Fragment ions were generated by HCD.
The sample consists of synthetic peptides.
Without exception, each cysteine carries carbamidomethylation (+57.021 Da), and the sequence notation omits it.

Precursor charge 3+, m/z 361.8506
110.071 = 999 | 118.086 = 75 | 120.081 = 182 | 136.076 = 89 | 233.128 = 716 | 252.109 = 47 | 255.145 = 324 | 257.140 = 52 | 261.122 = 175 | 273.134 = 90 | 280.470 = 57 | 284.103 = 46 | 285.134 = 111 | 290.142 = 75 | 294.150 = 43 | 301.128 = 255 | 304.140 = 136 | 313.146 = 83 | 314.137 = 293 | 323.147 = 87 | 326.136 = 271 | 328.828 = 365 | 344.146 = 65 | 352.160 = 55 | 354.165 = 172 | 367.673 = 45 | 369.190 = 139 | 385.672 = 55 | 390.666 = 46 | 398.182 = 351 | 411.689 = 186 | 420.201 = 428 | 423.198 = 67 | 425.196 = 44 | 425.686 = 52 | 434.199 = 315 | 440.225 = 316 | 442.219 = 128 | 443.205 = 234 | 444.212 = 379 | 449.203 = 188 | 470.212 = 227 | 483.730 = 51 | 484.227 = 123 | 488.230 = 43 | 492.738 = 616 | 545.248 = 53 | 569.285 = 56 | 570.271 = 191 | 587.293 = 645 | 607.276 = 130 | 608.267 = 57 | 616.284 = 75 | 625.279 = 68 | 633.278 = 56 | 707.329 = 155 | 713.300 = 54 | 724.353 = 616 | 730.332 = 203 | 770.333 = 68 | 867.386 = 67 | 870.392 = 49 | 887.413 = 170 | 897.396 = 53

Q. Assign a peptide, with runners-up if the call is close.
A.
1. VPYHFANHV, probability 0.99

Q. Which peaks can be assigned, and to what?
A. 118.086 = y1 +V | 255.145 = y2 +H | 369.190 = y3 +N | 440.225 = y4 +A | 587.293 = y5 +F | 294.150 = y5 2+ | 724.353 = y6 +H | 887.413 = y7 +Y | 444.212 = y7 2+ | 492.738 = y8 2+ +P | 328.828 = y8 3+ | 483.730 = b8 2+ | 352.160 = y3-NH3 | 423.198 = y4-NH3 | 570.271 = y5-NH3 | 707.329 = y6-NH3 | 354.165 = y6-NH3 2+ | 870.392 = y7-NH3 | 484.227 = y8-NH3 2+ | 233.128 = int. PY-CO | 252.109 = int. NH | 257.140 = int. HF-CO | 261.122 = int. PY | 273.134 = int. YH-CO | 285.134 = int. HF | 301.128 = int. YH | 323.147 = int. ANH | 398.182 = int. PYH | 470.212 = int. HFAN | 545.248 = int. PYHF | 616.284 = int. PYHFA | 730.332 = int. PYHFAN | 110.071 = imm H | 120.081 = imm F | 136.076 = imm Y